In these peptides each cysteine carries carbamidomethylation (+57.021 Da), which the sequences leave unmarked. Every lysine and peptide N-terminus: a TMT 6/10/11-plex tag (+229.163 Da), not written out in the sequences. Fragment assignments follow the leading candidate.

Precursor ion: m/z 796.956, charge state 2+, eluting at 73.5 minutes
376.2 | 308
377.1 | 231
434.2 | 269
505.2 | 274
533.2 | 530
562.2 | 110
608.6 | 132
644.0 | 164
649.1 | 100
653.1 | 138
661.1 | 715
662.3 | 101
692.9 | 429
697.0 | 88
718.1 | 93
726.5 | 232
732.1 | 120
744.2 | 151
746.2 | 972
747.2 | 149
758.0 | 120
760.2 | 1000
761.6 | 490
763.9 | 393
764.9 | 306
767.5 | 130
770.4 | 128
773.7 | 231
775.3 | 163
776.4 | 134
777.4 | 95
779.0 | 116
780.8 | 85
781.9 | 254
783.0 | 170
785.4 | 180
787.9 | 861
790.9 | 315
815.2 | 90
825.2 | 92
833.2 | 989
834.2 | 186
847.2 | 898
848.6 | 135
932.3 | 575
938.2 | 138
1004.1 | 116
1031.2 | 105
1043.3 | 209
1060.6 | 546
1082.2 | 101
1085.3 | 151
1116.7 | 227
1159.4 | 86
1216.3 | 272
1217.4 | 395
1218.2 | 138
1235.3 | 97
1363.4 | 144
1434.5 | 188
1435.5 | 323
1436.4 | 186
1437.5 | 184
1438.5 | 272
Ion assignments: 760.2: b5, 833.2: y6, 746.2: y5, 847.2: b6, 787.9: prec-H2O^2+, 661.1: b4, 932.3: y7, 1060.6: y8, 533.2: b3, 1217.4: b10, 376.2: y1, 505.2: y2 or a3, 1216.3: y10, 434.2: b2, 1043.3: y8-NH3, 834.2: y6 13C, 644.0: b4-NH3, 747.2: y5 13C, 1218.2: b10 13C, 608.6: y10^2+, 562.2: y3, 649.1: y4, 815.2: y6-H2O, 1159.4: y9
Sequence: FGVQVSPSGEK (prob. 99%)
Modified residues: only the fixed ones
Molecular formula: C66[13C]8H119N15[15N]2O21
Intensity explained: 58%
Species: Mus musculus
Measured neutral mass: 1591.897 Da
Stretches of unproven order: G9-E10

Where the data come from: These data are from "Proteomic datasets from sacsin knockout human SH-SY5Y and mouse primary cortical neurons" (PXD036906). Sample species: Mus musculus. The proteins had been digested by trypsin. Fragmentation = CID. Fragments were measured at unit resolution, so match them within 0.5 m/z.